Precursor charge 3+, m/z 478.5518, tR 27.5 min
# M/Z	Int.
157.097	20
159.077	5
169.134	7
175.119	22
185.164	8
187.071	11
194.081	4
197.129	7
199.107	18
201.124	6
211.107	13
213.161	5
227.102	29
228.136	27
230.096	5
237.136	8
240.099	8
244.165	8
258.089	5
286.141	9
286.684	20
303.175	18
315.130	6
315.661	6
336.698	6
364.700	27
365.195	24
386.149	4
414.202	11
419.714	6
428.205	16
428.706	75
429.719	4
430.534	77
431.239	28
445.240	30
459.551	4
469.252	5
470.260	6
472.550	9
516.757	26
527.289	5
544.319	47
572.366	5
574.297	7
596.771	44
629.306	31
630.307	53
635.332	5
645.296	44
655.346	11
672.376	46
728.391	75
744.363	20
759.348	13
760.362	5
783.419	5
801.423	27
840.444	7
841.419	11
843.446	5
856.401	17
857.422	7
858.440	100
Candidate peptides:
  GSPC[+57.0215]SEEDGALRR (90%)
Modified residues: carbamidomethylation on C4
Molecular formula: C55H92N20O23S
Error: -2.0 ppm
Explained intensity: 20%
Bonds covered: 5 of 12
Neutral mass: 1432.634 Da
Peaks accounted for:
  175.119 y1
  572.366 y5
  286.684 y5(2+)
  516.757 y9(2+)
  596.771 y10(2+)
  645.296 y11(2+)
  430.534 y11(3+)
  472.550 precursor-H2O(3+)
Likely also present: VGEQLQQR, 2+, precursor 479.26. Ions: b2 157.097, b3 286.141, y2 303.175, y3 431.239, y4 544.319, y5 672.376, y6 801.423, y7 858.440

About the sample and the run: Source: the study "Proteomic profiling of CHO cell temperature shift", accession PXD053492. Sample origin: Cricetulus griseus. Experimental condition: strain: CHO-K1 (monoclonal antibody producing); material: cells; medium: SFM-II; treatment: temperature shift to 31 °C. The proteins had been digested by trypsin. The instrument was Orbitrap Eclipse, and the fragmentation method was HCD.